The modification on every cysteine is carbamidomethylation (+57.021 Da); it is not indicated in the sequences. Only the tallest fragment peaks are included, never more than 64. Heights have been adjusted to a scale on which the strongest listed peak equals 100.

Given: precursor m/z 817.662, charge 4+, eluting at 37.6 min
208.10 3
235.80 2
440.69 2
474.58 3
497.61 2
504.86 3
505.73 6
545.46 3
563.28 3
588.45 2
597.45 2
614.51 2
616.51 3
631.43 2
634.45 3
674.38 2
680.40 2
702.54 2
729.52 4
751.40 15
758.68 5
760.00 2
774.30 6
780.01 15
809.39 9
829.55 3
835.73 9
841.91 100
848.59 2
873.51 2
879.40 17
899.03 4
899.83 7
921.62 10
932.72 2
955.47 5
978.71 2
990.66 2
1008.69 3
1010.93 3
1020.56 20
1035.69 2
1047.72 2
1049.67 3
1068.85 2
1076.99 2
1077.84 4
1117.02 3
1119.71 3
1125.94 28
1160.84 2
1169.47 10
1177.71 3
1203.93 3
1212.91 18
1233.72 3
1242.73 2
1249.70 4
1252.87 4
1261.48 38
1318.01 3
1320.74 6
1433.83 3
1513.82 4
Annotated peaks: y8 2+ at 504.86, y15 2+ at 899.03, y19 2+ at 1125.94, y20 2+ at 1169.47, y20 3+ at 780.01, y21 2+ at 1212.91, y22 2+ at 1261.48, y23 2+ at 1318.01, b6 at 563.28, b7 at 634.45, y21-H2O 2+ at 1203.93, b6-H2O at 545.46, b8-H2O at 729.52
Proposed sequence: SFEGAAALPSSPDQLIKVFGEDEPERPQPR - probable
Mods: none; Theoretical neutral mass: 3266.6208 Da; Bonds covered: 8 of 29; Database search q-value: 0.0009

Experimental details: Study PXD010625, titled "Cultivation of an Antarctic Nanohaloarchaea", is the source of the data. For digestion, trypsin was used. Acquired on Orbitrap Fusion Lumos. Expect fragment mass errors of up to 0.5 m/z.